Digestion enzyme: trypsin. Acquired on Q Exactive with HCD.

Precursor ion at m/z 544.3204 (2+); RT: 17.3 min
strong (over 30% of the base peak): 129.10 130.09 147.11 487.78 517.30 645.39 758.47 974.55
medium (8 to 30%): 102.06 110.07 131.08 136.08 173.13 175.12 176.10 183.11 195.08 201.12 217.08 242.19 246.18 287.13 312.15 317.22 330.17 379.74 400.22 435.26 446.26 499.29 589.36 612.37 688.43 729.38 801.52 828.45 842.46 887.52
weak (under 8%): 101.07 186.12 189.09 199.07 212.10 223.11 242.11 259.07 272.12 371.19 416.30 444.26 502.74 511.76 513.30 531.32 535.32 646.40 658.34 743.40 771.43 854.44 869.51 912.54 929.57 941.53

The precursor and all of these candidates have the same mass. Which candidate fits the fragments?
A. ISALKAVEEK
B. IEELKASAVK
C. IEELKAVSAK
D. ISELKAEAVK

D fits best. Matching the b and y ions to the spectrum gives 7 for A, 8 for B, 4 for C and 17 for D.

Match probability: 99%
Marked peaks:
| m/z | ion |
|---|---|
| 102.06 | immonium E |
| 129.10 | y1-H2O |
| 130.09 | y1-NH3 |
| 147.11 | y1 |
| 173.13 | a2 |
| 183.11 | b2-H2O |
| 189.09 | internal-SE-CO |
| 199.07 | internal-SE-H2O |
| 201.12 | b2 |
| 217.08 | internal-SE |
| 242.19 | internal-LK |
| 246.18 | y2 |
| 272.12 | internal-AEA |
| 312.15 | b3-H2O |
| 317.22 | y3 |
| 330.17 | b3 |
| 371.19 | internal-AEAV |
| 379.74 | y7 2+ |
| 400.22 | internal-KAEA |
| 435.26 | y8-H2O 2+ |
| 444.26 | y8 2+ |
| 446.26 | y4 |
| 487.78 | y9 2+ |
| 499.29 | y5-H2O |
| 517.30 | y5 |
| 535.32 | precursor-H2O 2+ |
| 645.39 | y6 |
| 758.47 | y7 |
| 771.43 | b7 |
| 842.46 | b8 |
| 869.51 | y8-H2O |
| 887.52 | y8 |
| 941.53 | b9 |
| 974.55 | y9 |